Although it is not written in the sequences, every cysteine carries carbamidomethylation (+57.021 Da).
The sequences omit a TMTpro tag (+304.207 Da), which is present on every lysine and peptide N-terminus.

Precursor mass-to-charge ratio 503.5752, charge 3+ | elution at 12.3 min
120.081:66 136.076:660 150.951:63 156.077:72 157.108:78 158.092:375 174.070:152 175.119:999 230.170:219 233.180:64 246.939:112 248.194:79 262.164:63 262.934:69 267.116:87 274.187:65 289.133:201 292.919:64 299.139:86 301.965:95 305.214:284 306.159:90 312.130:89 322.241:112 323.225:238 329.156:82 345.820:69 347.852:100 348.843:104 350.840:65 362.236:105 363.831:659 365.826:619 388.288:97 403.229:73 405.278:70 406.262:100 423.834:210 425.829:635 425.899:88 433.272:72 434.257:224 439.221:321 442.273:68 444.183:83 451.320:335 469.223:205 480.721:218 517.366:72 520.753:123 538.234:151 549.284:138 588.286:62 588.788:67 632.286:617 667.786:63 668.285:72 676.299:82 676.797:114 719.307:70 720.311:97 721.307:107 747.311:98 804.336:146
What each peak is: 136.076 (imm Y), 157.108 (y1-H2O), 158.092 (y1-NH3), 175.119 (y1), 289.133 (y2-NH3), 305.214 (whole tag), 306.159 (y2), 329.156 (int. DRG), 406.262 (a1), 434.257 (b1), 439.221 (b5++), 444.183 (int. DRGD), 469.223 (y3), 480.721 (y7++), 520.753 (b6++), 538.234 (y8++), 549.284 (b2), 632.286 (y4), 747.311 (y5), 804.336 (y6)
Top hit: EDRGDYYMR - high, 99%
Modifications: only the fixed ones; Precursor error: -0.8 ppm; Species: Rattus norvegicus; Neutral mass: 1507.704 Da; Residues whose order the peaks leave open: none

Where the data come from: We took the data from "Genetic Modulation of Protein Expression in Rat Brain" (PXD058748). In terms of species, the sample is from Rattus norvegicus. Experimental condition: material: whole brain. The protease used was trypsin. The instrument was Orbitrap Fusion, and the fragmentation method was HCD.